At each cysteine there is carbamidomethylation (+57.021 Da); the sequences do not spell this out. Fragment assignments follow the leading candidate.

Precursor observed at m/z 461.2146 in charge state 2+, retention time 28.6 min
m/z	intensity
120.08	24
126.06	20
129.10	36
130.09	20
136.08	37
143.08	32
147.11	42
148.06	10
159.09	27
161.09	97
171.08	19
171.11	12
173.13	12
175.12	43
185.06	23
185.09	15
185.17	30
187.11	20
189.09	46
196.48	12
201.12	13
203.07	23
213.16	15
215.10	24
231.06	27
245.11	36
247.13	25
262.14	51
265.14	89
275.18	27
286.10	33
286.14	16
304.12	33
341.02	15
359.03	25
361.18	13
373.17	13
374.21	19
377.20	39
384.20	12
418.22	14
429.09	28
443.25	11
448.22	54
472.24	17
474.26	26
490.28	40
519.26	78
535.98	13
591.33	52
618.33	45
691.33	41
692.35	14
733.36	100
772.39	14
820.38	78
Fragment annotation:
| m/z | ion |
|---|---|
| 147.11 | y(1) |
| 262.14 | y(2) |
| 448.22 | y(3) |
| 519.26 | y(4) |
| 618.33 | y(5) |
| 733.36 | y(6) |
| 820.38 | y(7) |
| 189.09 | b(2) |
| 304.12 | b(3) |
| 129.10 | y(1)-H2O |
| 130.09 | y(1)-NH3 |
| 245.11 | y(2)-NH3 |
| 171.08 | b(2)-H2O |
| 286.10 | b(3)-H2O |
| 161.09 | a(2) |
| 171.11 | VA internal |
| 185.06 | SD-H2O internal |
| 187.11 | DV-CO internal |
| 203.07 | SD internal |
| 215.10 | DV internal |
| 286.14 | DVA internal |
| 373.17 | SDVA internal |
| 159.09 | imm W |
Assignment: TSDVAWDK [90%]
PTMs: none; Chemical formula: C40H60N10O15; Mass error: -10.1 ppm; Explained intensity: 53%; Backbone bonds with an ion: 7 of 7; Taxon: Aspergillus oryzae; Neutral mass: 920.415 Da; Residues the ladder does not order: none

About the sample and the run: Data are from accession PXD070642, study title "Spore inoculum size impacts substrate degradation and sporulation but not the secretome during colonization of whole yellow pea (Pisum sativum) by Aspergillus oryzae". Species in the dataset: Lathyrus oleraceus and Aspergillus oryzae RIB40. Experimental condition: material: aqueous extract of colonized pea; time: 7 days; medium: whole yellow pea (solid-state fermentation). Digestion was done with trypsin. MS/MS acquired on Orbitrap Exploris 480.